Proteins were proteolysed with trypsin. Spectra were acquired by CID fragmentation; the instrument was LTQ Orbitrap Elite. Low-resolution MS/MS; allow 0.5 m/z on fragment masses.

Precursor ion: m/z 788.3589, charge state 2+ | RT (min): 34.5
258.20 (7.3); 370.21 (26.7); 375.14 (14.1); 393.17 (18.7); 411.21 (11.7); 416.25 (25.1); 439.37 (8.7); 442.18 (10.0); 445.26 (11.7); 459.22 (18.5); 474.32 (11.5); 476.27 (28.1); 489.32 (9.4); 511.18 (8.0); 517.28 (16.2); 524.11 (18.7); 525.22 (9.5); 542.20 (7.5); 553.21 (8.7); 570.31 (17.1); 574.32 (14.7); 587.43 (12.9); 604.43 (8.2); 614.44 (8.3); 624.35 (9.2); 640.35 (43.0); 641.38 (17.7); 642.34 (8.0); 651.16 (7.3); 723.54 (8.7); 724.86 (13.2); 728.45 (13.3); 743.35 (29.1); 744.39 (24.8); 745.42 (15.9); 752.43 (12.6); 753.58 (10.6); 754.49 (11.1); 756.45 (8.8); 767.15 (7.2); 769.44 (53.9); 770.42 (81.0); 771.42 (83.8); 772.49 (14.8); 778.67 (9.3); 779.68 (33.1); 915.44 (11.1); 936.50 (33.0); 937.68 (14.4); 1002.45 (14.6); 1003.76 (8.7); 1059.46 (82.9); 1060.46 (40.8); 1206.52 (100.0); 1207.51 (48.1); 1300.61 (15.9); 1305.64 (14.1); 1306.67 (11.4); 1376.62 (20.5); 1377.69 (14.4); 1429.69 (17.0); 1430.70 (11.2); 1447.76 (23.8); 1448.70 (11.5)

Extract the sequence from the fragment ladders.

From precursor m/z 788.3589 and charge 2+, the neutral mass comes to 1574.703 Da.

y series (read from the C-terminus; start 19.018, water plus a proton):
y 439.37: +420.35 = a gap (residues unknown)
y 553.21: +113.84 = N
y 640.35: +87.14 = S
y 915.44: +275.09 = a gap that fits C(+57.02) + D, or F + K/Q, or K/Q + M(+15.99) (order open)
y 1002.45: +87.01 = S
y 1059.46: +57.01 = G
y 1206.52: +147.06 = F
y 1305.64: +99.12 = V
y 1376.62: +70.98 = A
y 1447.76: +71.14 = A
Whole peptide (MH+) minus the last y ion: 127.95 = K/Q

The b-ion series, read from the N-terminus, with a start of 1.007 (one proton):
b 370.21: +369.20 = a gap (residues unknown)
b 517.28: +147.07 = F
b 574.32: +57.04 = G
b 936.50: +362.18 = a gap (residues unknown)
b 1300.61: +364.11 = a gap (residues unknown)
b 1429.69: +129.08 = E
From the last b ion up to MH+ less water: 128.01 = K/Q

Across the two ladders, b 1300.61 to the complement of y 439.37: 163.26 = Y

Reading, N- to C-terminus: (K/Q)AAVFGS(275.09 Da)SNYE(K/Q) (unresolved stretches are given as masses).

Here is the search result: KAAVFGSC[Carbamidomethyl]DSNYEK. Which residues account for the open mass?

- C[Carbamidomethyl]D: calculated 275.058, observed 275.09
The peptide's calculated mass is 1574.704 Da.

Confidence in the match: 0.99
Peak labels:
y2-H2O: 258.20
b4: 370.21
b8²⁺: 411.21
y3: 439.37
a5: 489.32
b5: 517.28
y4: 553.21
b6: 574.32
y5: 640.35
y5+i: 641.38
b12²⁺: 651.16
p-H2O²⁺: 779.68
y7: 915.44
b9: 936.50
b9+i: 937.68
y8: 1002.45
y9: 1059.46
y9+i: 1060.46
y10: 1206.52
y10+i: 1207.51
b12: 1300.61
y11: 1305.64
y11+i: 1306.67
y12: 1376.62
y12+i: 1377.69
b13: 1429.69
b13+i: 1430.70
y13: 1447.76
y13+i: 1448.70